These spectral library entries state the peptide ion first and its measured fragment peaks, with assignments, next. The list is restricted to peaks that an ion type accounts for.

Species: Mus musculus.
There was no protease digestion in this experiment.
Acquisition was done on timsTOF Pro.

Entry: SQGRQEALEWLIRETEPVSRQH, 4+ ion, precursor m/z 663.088
mz: 440.2590 i: 9 id: internal PVSR
mz: 510.2360 i: 7 id: y4-NH3
mz: 527.2660 i: 36 id: y4
mz: 593.9700 i: 5 id: y14³⁺
mz: 626.3370 i: 12 id: y5
mz: 706.3640 i: 5 id: b12²⁺
mz: 723.3890 i: 43 id: y6
mz: 784.4200 i: 6 id: b13²⁺
mz: 789.4050 i: 8 id: b20³⁺
mz: 870.4390 i: 17 id: b8
mz: 881.9350 i: 6 id: y14-NH3²⁺
mz: 890.4470 i: 30 id: y14²⁺
mz: 999.4830 i: 25 id: b9
mz: 1238.6121 i: 9 id: y10
mz: 1325.1780 i: 100 id: p²⁺
mz: 1351.6980 i: 26 id: y11
mz: 1464.7800 i: 32 id: y12
mz: 1650.8600 i: 61 id: y13
mz: 1761.8590 i: 7 id: y14-H2O
mz: 1926.9449 i: 75 id: b16
mz: 2476.2871 i: 10 id: b21-H2O
Certainty: confident

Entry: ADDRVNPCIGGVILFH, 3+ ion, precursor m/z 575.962
mz: 303.1430 i: 13 id: y2
mz: 416.2270 i: 12 id: y3
mz: 458.1990 i: 13 id: b4
mz: 557.2620 i: 16 id: b5
mz: 654.2830 i: 7 id: b6-NH3
mz: 671.3080 i: 100 id: b6
mz: 685.4050 i: 13 id: y6
mz: 742.4200 i: 34 id: y7
mz: 843.3730 i: 30 id: a8
mz: 855.5110 i: 8 id: y8
mz: 871.3690 i: 47 id: b8
mz: 984.4500 i: 5 id: b9
mz: 1041.4830 i: 5 id: b10
mz: 1098.4871 i: 5 id: b11
Certainty: confident

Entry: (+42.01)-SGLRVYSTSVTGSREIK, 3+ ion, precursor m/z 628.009
mz: 395.7190 i: 7 id: y7²⁺
mz: 445.2590 i: 5 id: y8²⁺
mz: 456.2530 i: 6 id: b4
mz: 488.2440 i: 5 id: b9-H2O²⁺
mz: 555.3120 i: 21 id: b5
mz: 671.3770 i: 6 id: y6-H2O
mz: 689.3890 i: 37 id: y6
mz: 718.3820 i: 16 id: b6
mz: 772.4200 i: 7 id: y7-H2O
mz: 777.4210 i: 3 id: a7
mz: 787.4080 i: 8 id: b7-H2O
mz: 790.4330 i: 75 id: y7
mz: 805.4070 i: 14 id: b7
mz: 878.4630 i: 9 id: a8
mz: 906.4640 i: 12 id: b8
mz: 958.5300 i: 8 id: y9-H2O
mz: 975.4860 i: 7 id: b9-H2O
mz: 976.5150 i: 30 id: y9
mz: 993.4850 i: 23 id: b9
mz: 1064.5680 i: 4 id: a10
mz: 1092.5670 i: 7 id: b10
mz: 1493.7970 i: 4 id: b14
mz: 1622.7791 i: 14 id: b15
mz: 1735.8781 i: 13 id: b16
mz: 1752.9260 i: 4 id: y16
mz: 1753.9290 i: 6 id: y16+i
mz: 1881.9880 i: 100 id: p
Certainty: confident

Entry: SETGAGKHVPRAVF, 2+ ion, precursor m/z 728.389
mz: 587.7850 i: 1 id: b12-NH3²⁺
mz: 589.3420 i: 15 id: y5
mz: 645.8400 i: 2 id: b13²⁺
mz: 688.4060 i: 3 id: y6
mz: 750.3440 i: 3 id: b8-H2O
mz: 825.4680 i: 7 id: y7
mz: 867.4280 i: 4 id: b9
mz: 1010.5730 i: 4 id: y9
mz: 1081.6130 i: 2 id: y10
mz: 1120.6021 i: 2 id: b11
mz: 1138.6331 i: 4 id: y11
mz: 1455.7620 i: 100 id: p
Certainty: confident